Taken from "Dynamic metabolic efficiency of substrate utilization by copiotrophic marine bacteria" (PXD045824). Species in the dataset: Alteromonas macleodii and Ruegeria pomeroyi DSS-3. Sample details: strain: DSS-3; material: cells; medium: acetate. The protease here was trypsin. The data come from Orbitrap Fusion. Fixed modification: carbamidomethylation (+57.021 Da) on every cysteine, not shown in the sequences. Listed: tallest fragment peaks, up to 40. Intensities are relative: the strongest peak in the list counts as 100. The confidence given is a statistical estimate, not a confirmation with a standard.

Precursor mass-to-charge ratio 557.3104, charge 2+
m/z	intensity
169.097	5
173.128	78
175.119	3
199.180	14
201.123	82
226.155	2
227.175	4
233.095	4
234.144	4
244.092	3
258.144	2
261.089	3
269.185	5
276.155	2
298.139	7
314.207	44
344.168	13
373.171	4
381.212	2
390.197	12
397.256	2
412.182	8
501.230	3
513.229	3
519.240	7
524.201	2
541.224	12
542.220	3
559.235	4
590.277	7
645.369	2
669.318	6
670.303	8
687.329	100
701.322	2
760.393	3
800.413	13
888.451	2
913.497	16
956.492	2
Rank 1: TVLIPAENEK [very strong, 99%]
Modifications: none
Molecular formula: C49H84N12O17
Calculated monoisotopic mass: 1112.6077 Da
Error: -1.3 ppm
Backbone bonds with an ion: 7 of 9
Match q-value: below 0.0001
Species: Ruegeria pomeroyi
Measured neutral mass: 1112.606 Da
Peaks accounted for:
276.155 y(2) +EK
390.197 y(3) +N
519.240 y(4) +E
590.277 y(5) +A
687.329 y(6) +P
344.168 y(6)++
800.413 y(7) +I
913.497 y(8) +L
201.123 b(2) +TV
314.207 b(3) +L
258.144 y(2)-H2O
373.171 y(3)-NH3
501.230 y(4)-H2O
669.318 y(6)-H2O
670.303 y(6)-NH3
173.128 a(2)
169.097 int. PA
199.180 int. LI-CO
227.175 int. LI
244.092 int. EN
298.139 int. PAE
412.182 int. PAEN
541.224 int. PAENE